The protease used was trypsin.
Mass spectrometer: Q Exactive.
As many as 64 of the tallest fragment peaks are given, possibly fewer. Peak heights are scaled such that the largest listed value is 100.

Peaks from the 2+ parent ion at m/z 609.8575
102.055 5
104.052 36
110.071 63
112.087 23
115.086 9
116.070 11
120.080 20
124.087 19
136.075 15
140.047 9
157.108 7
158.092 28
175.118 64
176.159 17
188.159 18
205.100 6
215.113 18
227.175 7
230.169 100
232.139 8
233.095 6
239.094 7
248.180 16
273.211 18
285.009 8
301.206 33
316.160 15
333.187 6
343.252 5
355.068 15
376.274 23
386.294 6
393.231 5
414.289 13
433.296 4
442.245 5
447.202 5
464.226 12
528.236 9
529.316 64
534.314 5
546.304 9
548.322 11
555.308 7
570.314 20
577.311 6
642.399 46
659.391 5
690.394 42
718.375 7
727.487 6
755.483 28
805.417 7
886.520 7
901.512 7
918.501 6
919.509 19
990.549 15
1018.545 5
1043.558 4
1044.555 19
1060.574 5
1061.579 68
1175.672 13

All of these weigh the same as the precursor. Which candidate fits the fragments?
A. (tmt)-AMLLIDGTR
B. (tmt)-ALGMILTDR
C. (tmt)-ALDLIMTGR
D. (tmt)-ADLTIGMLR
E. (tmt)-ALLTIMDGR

Answer: C
The number of matched b and y ions is 5 for A, 5 for B, 14 for C, 5 for D and 6 for E.

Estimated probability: 99%
Labelled peaks: M immonium = 104.05 | R-NH3 immonium = 112.09 | y1-H2O = 157.11 | y1-NH3 = 158.09 | y1 = 175.12 | int(MT-CO) = 205.10 | y2-NH3 = 215.11 | int(LI) = 227.18 | intact tag = 230.17 | y2 = 232.14 | int(MT) = 233.10 | a1 = 273.21 | b1 = 301.21 | y3-NH3 = 316.16 | y3 = 333.19 | a2 = 386.29 | b2 = 414.29 | y4-NH3 = 447.20 | y4 = 464.23 | b3 = 529.32 | y5 = 577.31 | b4 = 642.40 | y6 = 690.39 | a5 = 727.49 | b5 = 755.48 | y7 = 805.42 | b6 = 886.52 | y8 = 918.50